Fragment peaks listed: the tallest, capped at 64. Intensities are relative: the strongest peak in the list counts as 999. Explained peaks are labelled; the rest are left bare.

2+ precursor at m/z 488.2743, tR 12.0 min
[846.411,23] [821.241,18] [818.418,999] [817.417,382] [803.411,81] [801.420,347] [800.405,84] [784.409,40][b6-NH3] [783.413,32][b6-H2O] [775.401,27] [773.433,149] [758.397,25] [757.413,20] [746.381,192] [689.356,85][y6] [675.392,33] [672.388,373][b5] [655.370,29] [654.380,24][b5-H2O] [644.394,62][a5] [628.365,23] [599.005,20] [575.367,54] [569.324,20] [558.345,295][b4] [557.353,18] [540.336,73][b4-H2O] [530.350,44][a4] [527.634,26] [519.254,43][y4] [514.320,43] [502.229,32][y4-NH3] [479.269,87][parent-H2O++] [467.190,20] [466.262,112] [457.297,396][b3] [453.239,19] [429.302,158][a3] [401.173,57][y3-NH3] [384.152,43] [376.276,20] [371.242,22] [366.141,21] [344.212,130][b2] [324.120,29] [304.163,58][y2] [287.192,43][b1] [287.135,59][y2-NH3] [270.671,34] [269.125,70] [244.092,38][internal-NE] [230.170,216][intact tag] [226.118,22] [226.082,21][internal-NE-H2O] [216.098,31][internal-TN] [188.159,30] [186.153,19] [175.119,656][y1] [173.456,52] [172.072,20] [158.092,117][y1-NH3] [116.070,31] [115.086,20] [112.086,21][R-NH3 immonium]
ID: [+229.1629]-GGLTNER, 0.99
Error: -0.8 ppm
Intensity explained: 50%
Bonds covered: 6 of 6
Precursor neutral mass: 974.534 Da
Order taken from the database: none

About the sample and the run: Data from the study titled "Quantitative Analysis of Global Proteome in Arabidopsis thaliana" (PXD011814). The sample is from Arabidopsis thaliana. Sample conditions: material: seedling. For digestion, trypsin was used. Instrument used: Q Exactive. Fragmentation used: HCD.